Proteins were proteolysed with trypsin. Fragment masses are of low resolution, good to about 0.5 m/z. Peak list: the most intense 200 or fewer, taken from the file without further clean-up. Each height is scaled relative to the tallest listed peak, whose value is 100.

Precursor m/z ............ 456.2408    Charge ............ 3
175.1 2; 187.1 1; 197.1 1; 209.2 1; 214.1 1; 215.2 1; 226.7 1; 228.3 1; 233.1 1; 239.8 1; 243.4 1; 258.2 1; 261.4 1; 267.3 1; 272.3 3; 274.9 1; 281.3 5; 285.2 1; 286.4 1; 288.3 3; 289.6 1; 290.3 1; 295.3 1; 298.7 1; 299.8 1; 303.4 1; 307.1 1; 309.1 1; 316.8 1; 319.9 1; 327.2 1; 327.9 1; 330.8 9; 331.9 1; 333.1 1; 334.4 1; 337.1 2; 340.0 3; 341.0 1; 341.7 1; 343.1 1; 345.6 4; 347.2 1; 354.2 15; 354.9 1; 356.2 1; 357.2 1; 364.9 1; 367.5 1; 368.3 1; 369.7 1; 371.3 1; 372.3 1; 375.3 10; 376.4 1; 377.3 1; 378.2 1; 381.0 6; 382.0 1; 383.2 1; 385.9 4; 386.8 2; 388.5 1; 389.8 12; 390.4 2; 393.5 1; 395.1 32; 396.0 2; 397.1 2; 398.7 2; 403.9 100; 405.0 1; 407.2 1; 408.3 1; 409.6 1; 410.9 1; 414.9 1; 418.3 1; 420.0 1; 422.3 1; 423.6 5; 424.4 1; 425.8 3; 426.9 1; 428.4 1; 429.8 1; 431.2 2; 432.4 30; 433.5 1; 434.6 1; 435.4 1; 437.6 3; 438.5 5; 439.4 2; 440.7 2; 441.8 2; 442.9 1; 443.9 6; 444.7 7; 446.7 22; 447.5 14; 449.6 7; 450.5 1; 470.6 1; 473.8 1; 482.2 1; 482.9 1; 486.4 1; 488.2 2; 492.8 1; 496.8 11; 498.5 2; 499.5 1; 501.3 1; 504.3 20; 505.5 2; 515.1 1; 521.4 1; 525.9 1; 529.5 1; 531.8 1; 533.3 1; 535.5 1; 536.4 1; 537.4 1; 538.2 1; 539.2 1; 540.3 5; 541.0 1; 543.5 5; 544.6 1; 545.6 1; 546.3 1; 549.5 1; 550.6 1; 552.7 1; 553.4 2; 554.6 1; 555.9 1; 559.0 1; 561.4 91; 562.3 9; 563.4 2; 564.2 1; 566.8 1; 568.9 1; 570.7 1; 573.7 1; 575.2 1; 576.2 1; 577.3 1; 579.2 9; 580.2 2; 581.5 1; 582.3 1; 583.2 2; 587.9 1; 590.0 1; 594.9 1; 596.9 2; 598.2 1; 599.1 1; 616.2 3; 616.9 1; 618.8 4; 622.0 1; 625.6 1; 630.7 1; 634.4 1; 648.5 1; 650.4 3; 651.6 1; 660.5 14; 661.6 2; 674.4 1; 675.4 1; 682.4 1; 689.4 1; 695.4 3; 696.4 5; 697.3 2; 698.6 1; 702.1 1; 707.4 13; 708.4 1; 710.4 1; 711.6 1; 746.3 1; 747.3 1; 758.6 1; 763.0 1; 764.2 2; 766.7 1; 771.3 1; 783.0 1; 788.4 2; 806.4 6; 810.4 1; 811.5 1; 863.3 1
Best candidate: AHQIEQVGESLR (confidence 0.99)
Modifications: none | Elemental formula: C57H95N19O20 | Monoisotopic mass: 1365.7001 Da | Share of listed intensity explained: 57% | Bonds covered: 6 of 11 | Neutral mass: 1365.701 Da | Stretches of unproven order: A1-E5, L11-R12
Fragment annotation: y2+ 288.3, y3+ 375.3, y4+ 504.3, y5+ 561.4, y6+ 660.5, y6++ 330.8, y7++ 395.1, b5+ 579.2, b6+ 707.4, b6++ 354.2, b7+ 806.4, b7++ 403.9, b8++ 432.4, b9++ 496.8, b10++ 540.3, y3+ 13C 376.4, y4+ 13C 505.5, b5+ 13C 580.2, y6+ 13C 661.6, b6+ 13C 708.4